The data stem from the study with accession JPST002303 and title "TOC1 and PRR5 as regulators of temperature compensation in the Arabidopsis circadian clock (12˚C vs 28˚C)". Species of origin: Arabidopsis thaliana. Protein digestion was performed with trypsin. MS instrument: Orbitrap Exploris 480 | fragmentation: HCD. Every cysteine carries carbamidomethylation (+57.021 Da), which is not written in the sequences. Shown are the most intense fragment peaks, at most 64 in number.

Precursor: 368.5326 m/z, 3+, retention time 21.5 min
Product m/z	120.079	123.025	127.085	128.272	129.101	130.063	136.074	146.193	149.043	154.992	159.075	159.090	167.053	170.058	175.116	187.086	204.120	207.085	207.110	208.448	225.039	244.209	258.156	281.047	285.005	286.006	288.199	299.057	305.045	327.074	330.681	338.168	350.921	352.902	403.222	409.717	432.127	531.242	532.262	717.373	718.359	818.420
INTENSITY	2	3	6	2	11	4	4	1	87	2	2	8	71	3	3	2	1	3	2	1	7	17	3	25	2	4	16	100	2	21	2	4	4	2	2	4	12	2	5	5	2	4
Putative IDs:
#1 VWTGKEDIR (prob. 80%)
#2 VWTGKEDLR (prob. 10%)
Observed mass: 1102.576 Da
Peak identities (first sequence):
175.116 → y1
288.199 → y2
403.222 → y3
532.262 → y4
330.681 → y5(2+)
717.373 → y6
818.420 → y7
409.717 → y7(2+)
258.156 → a2
159.090 → W immonium